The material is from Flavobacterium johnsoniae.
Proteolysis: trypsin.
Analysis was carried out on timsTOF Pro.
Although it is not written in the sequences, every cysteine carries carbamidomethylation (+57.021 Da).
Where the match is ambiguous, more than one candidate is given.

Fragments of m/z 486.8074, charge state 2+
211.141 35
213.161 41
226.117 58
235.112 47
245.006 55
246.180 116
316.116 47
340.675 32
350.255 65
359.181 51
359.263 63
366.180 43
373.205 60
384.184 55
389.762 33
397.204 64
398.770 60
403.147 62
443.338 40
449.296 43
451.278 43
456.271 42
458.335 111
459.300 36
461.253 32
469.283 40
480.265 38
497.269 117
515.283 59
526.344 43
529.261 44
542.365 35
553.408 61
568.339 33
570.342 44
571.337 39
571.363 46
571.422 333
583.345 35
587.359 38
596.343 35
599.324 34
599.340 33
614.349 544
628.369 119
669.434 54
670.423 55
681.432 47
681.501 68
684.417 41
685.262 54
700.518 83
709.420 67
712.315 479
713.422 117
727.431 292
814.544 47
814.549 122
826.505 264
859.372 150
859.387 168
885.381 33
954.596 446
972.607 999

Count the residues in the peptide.
It has 9 residues.

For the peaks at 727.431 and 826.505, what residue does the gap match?
They sit 99.074 apart, and that matches valine (V) (residue mass 99.068).

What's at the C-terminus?
K = lysine.

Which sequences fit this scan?
- GTDKIVLVK | confident, 99%

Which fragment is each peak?
246.180  y2+
359.263  y3+
458.335  y4+
571.422  y5+
350.255  y6++
814.544  y7+
515.283  b5+
614.349  b6+
727.431  b7+
826.505  b8+
398.770  y7-H2O++
449.296  y8-H2O++
384.184  b4-H2O+
497.269  b5-H2O+
596.343  b6-H2O+
709.420  b7-H2O+
972.607  prec+

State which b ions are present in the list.
b5, b6, b7 and b8.